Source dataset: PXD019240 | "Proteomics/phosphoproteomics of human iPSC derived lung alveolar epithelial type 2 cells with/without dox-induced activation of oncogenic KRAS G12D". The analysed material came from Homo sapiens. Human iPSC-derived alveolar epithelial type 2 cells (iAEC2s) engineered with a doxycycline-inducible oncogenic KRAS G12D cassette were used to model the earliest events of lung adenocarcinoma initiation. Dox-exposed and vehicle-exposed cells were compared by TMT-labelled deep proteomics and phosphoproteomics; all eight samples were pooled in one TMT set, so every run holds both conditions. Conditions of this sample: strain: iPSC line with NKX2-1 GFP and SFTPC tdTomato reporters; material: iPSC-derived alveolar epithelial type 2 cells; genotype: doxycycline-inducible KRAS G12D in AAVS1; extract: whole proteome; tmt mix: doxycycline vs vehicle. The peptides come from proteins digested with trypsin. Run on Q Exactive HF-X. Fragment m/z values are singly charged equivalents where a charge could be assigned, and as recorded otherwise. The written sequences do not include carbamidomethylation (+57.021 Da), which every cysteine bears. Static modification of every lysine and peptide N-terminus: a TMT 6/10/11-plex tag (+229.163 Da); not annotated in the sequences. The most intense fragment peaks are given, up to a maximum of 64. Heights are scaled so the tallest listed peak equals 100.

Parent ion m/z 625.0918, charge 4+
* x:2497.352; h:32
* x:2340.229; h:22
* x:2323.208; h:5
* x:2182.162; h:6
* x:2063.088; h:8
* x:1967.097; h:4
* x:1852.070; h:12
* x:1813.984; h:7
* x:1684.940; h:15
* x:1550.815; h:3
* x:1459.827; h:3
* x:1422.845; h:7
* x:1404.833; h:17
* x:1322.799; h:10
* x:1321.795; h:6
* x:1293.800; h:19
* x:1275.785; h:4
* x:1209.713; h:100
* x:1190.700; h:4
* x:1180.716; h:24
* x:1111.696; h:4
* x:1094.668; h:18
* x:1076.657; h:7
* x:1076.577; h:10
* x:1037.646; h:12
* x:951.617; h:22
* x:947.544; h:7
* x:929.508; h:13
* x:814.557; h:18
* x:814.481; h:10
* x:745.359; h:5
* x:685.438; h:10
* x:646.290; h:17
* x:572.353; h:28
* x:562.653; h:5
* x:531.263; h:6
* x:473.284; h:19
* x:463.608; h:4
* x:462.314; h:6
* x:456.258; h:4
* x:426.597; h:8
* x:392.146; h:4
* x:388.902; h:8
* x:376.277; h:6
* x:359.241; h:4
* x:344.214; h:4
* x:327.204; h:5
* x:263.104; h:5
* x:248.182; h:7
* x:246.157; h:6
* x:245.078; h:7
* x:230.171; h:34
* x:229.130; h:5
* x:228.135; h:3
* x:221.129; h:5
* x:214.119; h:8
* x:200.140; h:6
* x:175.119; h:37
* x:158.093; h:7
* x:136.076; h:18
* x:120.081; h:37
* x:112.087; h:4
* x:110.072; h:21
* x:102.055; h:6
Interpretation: ADDDVYIKGDRLENFLR
Reliability: probable, 90%
Modifications: only the fixed ones | Formula: C105[13C]8H179N27[15N]2O34 | Precursor error: +0.1 ppm | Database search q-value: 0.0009 | Species: Homo sapiens | Precursor neutral mass: 2496.338 Da | Order not shown by the fragments: A1-D3, Y6-D10, R11-N14, F15-L16
What each peak is:
y1	175.119
y7	947.544
y13	1852.070
y14	1967.097
b3	531.263
b4	646.290
b5	745.359
b10	1550.815
b14	2063.088
y1-17	158.093
y10-17	1459.827
precursor	2497.352
imm(E)	102.055
imm(R-17)	112.087
imm(F)	120.081
imm(Y)	136.076
cleaved tag	230.171